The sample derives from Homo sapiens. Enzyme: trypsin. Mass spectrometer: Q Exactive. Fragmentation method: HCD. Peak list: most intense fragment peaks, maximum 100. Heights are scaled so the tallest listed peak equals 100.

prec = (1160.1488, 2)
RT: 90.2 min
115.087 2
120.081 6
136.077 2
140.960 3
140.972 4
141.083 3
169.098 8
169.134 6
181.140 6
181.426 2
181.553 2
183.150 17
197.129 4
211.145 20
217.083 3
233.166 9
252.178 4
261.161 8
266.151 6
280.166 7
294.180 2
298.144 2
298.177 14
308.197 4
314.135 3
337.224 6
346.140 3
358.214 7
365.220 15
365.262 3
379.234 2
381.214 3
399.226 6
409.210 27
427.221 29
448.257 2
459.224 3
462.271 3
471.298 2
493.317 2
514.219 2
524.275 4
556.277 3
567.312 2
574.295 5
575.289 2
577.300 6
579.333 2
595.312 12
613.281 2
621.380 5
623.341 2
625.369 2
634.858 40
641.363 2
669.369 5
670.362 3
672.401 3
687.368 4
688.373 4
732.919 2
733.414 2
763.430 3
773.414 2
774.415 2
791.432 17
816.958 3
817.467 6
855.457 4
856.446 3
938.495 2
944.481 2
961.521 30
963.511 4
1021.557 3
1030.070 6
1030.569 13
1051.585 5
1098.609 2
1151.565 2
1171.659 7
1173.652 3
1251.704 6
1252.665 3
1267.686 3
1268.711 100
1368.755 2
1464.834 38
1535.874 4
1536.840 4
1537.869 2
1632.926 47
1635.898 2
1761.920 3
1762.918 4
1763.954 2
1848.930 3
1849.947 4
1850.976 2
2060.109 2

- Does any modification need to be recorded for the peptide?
  Yes, namely a heavy SILAC label on R21.

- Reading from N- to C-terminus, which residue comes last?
  Residue: arginine (R).

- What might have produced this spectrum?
  FIPLSEPAPVPPIPNEQQLAR[+6.0201] [99%]

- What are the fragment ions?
  1268.71	y11
1632.93	y15
634.86	y11++
1464.83	y13
961.52	y8
427.22	int. PLSE
211.15	int. IP
183.15	int. IP-CO
365.22	int. PAPV
298.18	int. PLS
1030.57	y19++ iso1
595.31	int. PLSEPA
233.17	a2
261.16	b2
169.10	int. PA
1171.66	y10
280.17	int. PLS-H2O
358.21	b3
266.15	int. PAP
169.13	int. PV-CO
181.14	y1
1030.07	y19++
120.08	immonium F
621.38	y5
669.37	b6-H2O
1051.59	b10
1535.87	y14
197.13	int. PV
855.46	b8
308.20	int. PPI
252.18	y2
687.37	b6
524.28	int. PLSEP
816.96	y15++
217.08	int. SE
314.14	int. SEP
365.26	y3
462.27	int. PAPVP
1021.56	y19-NH3++
733.41	y13++ iso1
471.30	b4
294.18	int. PVP
732.92	y13++
493.32	y4

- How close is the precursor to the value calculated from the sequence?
  Calculation gives m/z 1160.1438, hence an error of +4.3 ppm.

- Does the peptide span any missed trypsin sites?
  None present.

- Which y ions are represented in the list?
  y1, y2, y3, y4, y5, y8, y10, y11, y13, y14, y15 and y19.

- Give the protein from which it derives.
  COP9 signalosome complex subunit 8 (COPS8, Q99627), residues 179 to 199.